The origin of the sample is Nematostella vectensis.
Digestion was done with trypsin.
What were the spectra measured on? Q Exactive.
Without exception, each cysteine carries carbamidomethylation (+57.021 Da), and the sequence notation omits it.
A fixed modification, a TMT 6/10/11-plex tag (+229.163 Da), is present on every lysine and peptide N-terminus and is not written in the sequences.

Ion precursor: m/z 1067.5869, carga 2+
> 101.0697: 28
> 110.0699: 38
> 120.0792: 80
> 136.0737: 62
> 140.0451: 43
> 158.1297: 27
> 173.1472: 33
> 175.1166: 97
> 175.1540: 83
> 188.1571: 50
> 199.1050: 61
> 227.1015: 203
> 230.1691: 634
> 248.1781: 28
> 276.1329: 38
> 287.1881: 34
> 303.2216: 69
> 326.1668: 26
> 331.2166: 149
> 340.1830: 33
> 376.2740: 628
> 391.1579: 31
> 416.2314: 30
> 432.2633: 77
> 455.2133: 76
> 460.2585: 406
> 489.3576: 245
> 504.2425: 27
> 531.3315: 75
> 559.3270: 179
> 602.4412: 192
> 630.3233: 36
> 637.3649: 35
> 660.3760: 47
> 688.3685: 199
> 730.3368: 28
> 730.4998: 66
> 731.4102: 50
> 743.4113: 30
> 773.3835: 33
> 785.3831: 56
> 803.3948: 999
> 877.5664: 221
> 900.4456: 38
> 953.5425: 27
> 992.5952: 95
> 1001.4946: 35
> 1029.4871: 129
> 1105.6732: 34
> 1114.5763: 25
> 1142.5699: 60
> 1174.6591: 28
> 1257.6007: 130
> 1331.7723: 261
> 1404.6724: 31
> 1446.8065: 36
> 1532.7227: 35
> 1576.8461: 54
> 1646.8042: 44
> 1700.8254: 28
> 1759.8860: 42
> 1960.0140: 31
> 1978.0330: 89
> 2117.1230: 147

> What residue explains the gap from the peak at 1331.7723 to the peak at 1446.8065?
Measured gap 115.0342 versus residue mass 115.0269: a match to aspartate (D).

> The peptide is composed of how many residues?
The peptide is 14 residues long.

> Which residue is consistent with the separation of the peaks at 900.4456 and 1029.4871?
The gap comes to 129.0415. The residue that fits is glutamate (E), residue mass 129.0426.

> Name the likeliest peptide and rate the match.
TEVEDPEIDFQLIK
Posterior probability: 99%
Other contenders: none in contention

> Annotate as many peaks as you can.
376.2740 = y1+ +K, 489.3576 = y2+ +I, 602.4412 = y3+ +L, 730.4998 = y4+ +Q, 877.5664 = y5+ +F, 992.5952 = y6+ +D, 1105.6732 = y7+ +I, 1331.7723 = y9+ +PE, 1446.8065 = y10+ +D, 331.2166 = b1+ +T, 460.2585 = b2+ +E, 559.3270 = b3+ +V, 688.3685 = b4+ +E, 803.3948 = b5+ +D, 900.4456 = b6+ +P, 1029.4871 = b7+ +E, 1142.5699 = b8+ +I, 1257.6007 = b9+ +D, 1404.6724 = b10+ +F, 1532.7227 = b11+ +Q, 785.3831 = b5-H2O+, 303.2216 = a1+, 432.2633 = a2+, 531.3315 = a3+, 660.3760 = a4+, 1001.4946 = a7+, 1114.5763 = a8+, 199.1050 = int PE-CO, 227.1015 = int PE, 276.1329 = int FQ, 340.1830 = int PEI, 391.1579 = int DFQ, 455.2133 = int DPEI, 504.2425 = int IDFQ, 730.3368 = int PEIDFQ, 101.0697 = imm Q, 120.0792 = imm F, 230.1691 = cleaved tag

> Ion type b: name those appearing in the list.
b1, b2, b3, b4, b5, b6, b7, b8, b9, b10 and b11.

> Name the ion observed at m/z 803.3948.
You are looking at b5+ at m/z 803.3948, which corresponds to the first 5 residues (TEVED), charge 1+.

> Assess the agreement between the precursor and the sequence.
From the calculated m/z, 1067.5878, an error of -0.9 ppm follows.